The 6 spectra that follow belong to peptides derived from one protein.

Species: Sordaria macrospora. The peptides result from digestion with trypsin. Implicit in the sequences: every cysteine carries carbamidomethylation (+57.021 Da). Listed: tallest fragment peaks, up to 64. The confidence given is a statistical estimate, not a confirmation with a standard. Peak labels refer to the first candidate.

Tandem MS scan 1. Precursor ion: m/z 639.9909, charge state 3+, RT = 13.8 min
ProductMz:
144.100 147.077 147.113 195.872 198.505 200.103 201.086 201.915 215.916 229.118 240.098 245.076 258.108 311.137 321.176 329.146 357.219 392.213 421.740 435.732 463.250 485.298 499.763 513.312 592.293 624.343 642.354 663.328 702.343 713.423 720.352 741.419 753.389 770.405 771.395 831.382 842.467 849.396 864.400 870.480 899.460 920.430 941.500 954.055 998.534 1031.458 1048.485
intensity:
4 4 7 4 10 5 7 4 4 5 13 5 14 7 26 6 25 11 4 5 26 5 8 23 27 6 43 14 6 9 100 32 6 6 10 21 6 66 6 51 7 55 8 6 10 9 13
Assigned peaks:
| m/z | ion |
|---|---|
| 720.352 | y8 |
| 849.396 | y9 |
| 920.430 | y10 |
| 642.354 | b5 |
| 741.419 | b6 |
| 592.293 | y6 |
| 321.176 | y3 |
| 463.250 | y5 |
| 513.312 | b4 |
| 831.382 | y9-H2O |
| 663.328 | y7 |
| 258.108 | EQ internal |
| 1048.485 | y11 |
| 240.098 | EQ-H2O internal |
| 392.213 | y4 |
| 998.534 | b8 |
| 713.423 | a6 |
| 1031.458 | y11-NH3 |
| 499.763 | b8^2 |
| 311.137 | EQA-H2O internal |
| 201.086 | AE internal |
| 147.113 | y1 |
| 702.343 | y8-H2O |
| 329.146 | EQA internal |
| 624.343 | b5-H2O |
| 200.103 | QA internal |
| 435.732 | b7^2 |
| 229.118 | LD internal |
| 245.076 | DE internal |
Likeliest peptide: RKLDEVEQAEGAEAASSK, 0.99

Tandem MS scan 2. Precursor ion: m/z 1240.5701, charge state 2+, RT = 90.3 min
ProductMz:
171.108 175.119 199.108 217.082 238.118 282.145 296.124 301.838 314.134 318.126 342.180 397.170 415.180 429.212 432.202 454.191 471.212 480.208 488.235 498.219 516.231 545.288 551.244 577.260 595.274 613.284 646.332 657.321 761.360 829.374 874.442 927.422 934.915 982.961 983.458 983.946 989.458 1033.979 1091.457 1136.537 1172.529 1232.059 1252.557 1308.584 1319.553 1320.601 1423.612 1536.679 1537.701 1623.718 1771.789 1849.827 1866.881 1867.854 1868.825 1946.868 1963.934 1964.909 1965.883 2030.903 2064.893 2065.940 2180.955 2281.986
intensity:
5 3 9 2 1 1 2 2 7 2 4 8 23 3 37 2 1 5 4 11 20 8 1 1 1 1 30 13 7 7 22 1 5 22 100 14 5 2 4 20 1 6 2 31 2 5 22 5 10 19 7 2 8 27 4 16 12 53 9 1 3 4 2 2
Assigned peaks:
| m/z | ion |
|---|---|
| 1964.909 | y17 |
| 432.202 | y3 |
| 1308.584 | y11 |
| 646.332 | y5 |
| 1867.854 | y16 |
| 415.180 | b4 |
| 1423.612 | y12 |
| 982.961 | y17^2 |
| 874.442 | y7 |
| 516.231 | b5 |
| 1136.537 | y9 |
| 1623.718 | y14 |
| 1946.868 | y17-H2O |
| 657.321 | PPFSLD internal |
| 498.219 | b5-H2O |
| 199.108 | b2 |
| 397.170 | b4-H2O |
| 545.288 | y4 |
| 761.360 | y6 |
| 314.134 | PTD internal |
| 1232.059 | precursor-NH3^2 |
| 989.458 | y8 |
| 1536.679 | y13 |
| 342.180 | PPF internal |
| 2065.940 | y18 |
| 488.235 | a5 |
| 175.119 | y1 |
| 429.212 | PPFS internal |
| 296.124 | PTD-H2O internal |
| 2281.986 | y20 |
| 318.126 | y2-NH3 |
| 2180.955 | y19 |
| 217.082 | TD internal |
| 1849.827 | y16-H2O |
| 595.274 | b6-H2O |
| 613.284 | b6 |
| 282.145 | b3-H2O |
| 2030.903 | b19-H2O |
| 1172.529 | b11 |
Likeliest peptide: TPTDTPPFSLDGDFDLDTLPCR, 0.99

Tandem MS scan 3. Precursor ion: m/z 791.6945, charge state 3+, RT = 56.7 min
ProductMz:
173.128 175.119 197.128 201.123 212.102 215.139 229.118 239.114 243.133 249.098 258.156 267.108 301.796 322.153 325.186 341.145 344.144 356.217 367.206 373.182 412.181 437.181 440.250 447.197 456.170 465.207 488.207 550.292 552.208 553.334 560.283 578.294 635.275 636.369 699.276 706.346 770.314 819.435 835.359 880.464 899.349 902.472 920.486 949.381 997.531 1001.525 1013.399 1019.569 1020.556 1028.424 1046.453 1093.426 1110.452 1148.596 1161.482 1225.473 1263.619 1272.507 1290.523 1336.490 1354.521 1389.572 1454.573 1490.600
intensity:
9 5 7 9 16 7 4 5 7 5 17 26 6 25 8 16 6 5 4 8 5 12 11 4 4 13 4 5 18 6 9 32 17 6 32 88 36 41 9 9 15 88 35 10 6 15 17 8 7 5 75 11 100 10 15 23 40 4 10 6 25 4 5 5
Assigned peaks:
| m/z | ion |
|---|---|
| 1110.452 | y9 |
| 706.346 | b6 |
| 902.472 | b8-H2O |
| 1046.453 | y9-CH4SO |
| 819.435 | b7 |
| 1263.619 | b11 |
| 770.314 | y6 |
| 920.486 | b8 |
| 578.294 | b5 |
| 699.276 | y5 |
| 267.108 | b2 |
| 1354.521 | y11 |
| 322.153 | y2 |
| 1225.473 | y10 |
| 552.208 | y4 |
| 258.156 | y2-CH4SO |
| 635.275 | y5-CH4SO |
| 1013.399 | y8 |
| 212.102 | PN internal |
| 341.145 | PNE internal |
| 1161.482 | y10-CH4SO |
| 899.349 | y7 |
| 465.207 | b4 |
| 437.181 | y3 |
| 1093.426 | y9-NH3 |
| 440.250 | PTIQ internal |
| 1290.523 | y11-CH4SO |
| 1148.596 | b10 |
| 560.283 | b5-H2O |
| 201.123 | TV internal |
| 835.359 | y7-CH4SO |
| 173.128 | TV-CO internal |
| 373.182 | y3-CH4SO |
| 197.128 | TI-H2O internal |
| 215.139 | TI internal |
| 344.144 | VED internal |
| 553.334 | PTIQL internal |
| 412.181 | PNEA internal |
| 249.098 | b2-H2O |
| 239.114 | a2 |
| 175.119 | y1 |
| 488.207 | y4-CH4SO |
| 456.170 | EDPN internal |
| 447.197 | b4-H2O |
| 229.118 | VE internal |
Likeliest peptide: HEPTIQLTVEDPNEAFDDM[Oxidation]R, 0.99

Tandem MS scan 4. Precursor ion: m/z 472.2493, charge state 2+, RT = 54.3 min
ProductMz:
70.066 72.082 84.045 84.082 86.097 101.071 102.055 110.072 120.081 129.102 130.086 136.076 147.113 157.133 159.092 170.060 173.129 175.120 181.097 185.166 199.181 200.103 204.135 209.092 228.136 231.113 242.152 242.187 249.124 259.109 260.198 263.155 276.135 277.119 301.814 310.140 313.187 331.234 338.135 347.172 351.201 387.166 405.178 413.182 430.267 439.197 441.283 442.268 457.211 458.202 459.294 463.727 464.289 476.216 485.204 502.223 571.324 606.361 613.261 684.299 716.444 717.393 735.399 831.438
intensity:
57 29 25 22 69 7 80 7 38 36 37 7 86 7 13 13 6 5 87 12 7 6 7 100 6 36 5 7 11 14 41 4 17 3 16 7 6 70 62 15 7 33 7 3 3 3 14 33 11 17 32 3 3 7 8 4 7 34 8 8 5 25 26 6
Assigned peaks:
| m/z | ion |
|---|---|
| 209.092 | b2 |
| 181.097 | a2 |
| 147.113 | y1 |
| 102.055 | Imm-E |
| 331.234 | y3 |
| 86.097 | Imm-L/I |
| 338.135 | b3 |
| 70.066 | Imm-P |
| 260.198 | y2 |
| 120.081 | Imm-F |
| 130.086 | y1-NH3 |
| 129.102 | y1-H2O |
| 606.361 | y5 |
| 387.166 | EFQ-H2O internal |
| 442.268 | y4-NH3 |
| 459.294 | y4 |
| 735.399 | y6 |
| 717.393 | y6-H2O |
| 84.045 | a1 |
| 84.082 | Imm-K-NH3 |
| 276.135 | FQ internal |
| 347.172 | FQA internal |
| 441.283 | y4-H2O |
| 259.109 | EF-H2O internal |
| 457.211 | a4 |
| 249.124 | EF-CO internal |
| 485.204 | b4 |
| 684.299 | b6 |
| 613.261 | b5 |
| 101.071 | Imm-Q |
| 242.187 | y2-H2O |
| 405.178 | EFQ internal |
| 310.140 | a3 |
| 476.216 | EFQA internal |
| 200.103 | QA internal |
| 313.187 | QAL internal |
| 277.119 | EF internal |
Likeliest peptide: [Gln->pyro-Glu]-QPEFQALK, 0.99

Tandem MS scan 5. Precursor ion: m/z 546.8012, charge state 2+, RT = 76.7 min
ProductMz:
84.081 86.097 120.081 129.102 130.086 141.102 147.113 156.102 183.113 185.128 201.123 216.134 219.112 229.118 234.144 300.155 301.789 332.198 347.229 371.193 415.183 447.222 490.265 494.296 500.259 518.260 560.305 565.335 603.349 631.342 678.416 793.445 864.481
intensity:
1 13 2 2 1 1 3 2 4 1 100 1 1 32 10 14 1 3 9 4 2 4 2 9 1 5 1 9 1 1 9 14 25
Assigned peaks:
| m/z | ion |
|---|---|
| 201.123 | a2 |
| 229.118 | b2 |
| 864.481 | y8 |
| 300.155 | b3 |
| 793.445 | y7 |
| 86.097 | Imm-L/I |
| 234.144 | y2 |
| 565.335 | y5 |
| 678.416 | y6 |
| 494.296 | y4 |
| 347.229 | y3 |
| 447.222 | DLAF internal |
| 371.193 | ADLA internal |
| 332.198 | LAF internal |
| 147.113 | y1 |
| 129.102 | y1-H2O |
| 415.183 | b4 |
| 120.081 | Imm-F |
| 216.134 | y2-H2O |
| 84.081 | Imm-K-NH3 |
| 185.128 | LA internal |
| 219.112 | AF internal |
| 130.086 | y1-NH3 |
Likeliest peptide: DLADLAFLSK, 0.99

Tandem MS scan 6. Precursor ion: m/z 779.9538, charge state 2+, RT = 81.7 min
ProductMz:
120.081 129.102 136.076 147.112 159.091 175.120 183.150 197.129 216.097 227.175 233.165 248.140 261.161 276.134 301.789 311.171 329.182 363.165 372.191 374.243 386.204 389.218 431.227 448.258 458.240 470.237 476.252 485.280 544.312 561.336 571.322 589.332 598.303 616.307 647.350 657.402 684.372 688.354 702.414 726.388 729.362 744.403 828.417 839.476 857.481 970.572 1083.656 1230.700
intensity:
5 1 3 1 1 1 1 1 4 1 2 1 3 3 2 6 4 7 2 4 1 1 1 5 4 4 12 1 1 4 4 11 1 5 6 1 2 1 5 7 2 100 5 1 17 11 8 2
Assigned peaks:
| m/z | ion |
|---|---|
| 744.403 | y6 |
| 857.481 | y7 |
| 476.252 | b4 |
| 970.572 | y8 |
| 589.332 | b5 |
| 1083.656 | y9 |
| 363.165 | SQF internal |
| 647.350 | y5 |
| 311.171 | b3-H2O |
| 448.258 | a4 |
| 120.081 | Imm-F |
| 702.414 | b6 |
| 470.237 | PPFQ internal |
| 374.243 | FII internal |
| 561.336 | a5 |
| 458.240 | b4-H2O |
| 329.182 | b3 |
| 571.322 | b5-H2O |
| 216.097 | SQ internal |
| 261.161 | FI internal |
| 276.134 | QF internal |
| 233.165 | FI-CO internal |
| 147.112 | y1 |
| 129.102 | y1-H2O |
| 248.140 | QF-CO internal |
| 389.218 | QFI internal |
| 227.175 | II internal |
| 386.204 | y3-NH3 |
Likeliest peptide: ISQFIIIPPFQQK, 0.99

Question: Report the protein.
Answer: Histone acetyltransferase type B catalytic subunit (SMACR_08892, A0A8S9A613).

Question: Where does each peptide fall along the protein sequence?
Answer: TPTDTPPFSLDGDFDLDTLPCR (222-243), ISQFIIIPPFQQK (246-258), HEPTIQLTVEDPNEAFDDMR (275-294), DLADLAFLSK (295-304), QPEFQALK (305-312), RKLDEVEQAEGAEAASSK (479-496).

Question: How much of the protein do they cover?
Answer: The sequence coverage is 91 of 505 residues, equal to 18%.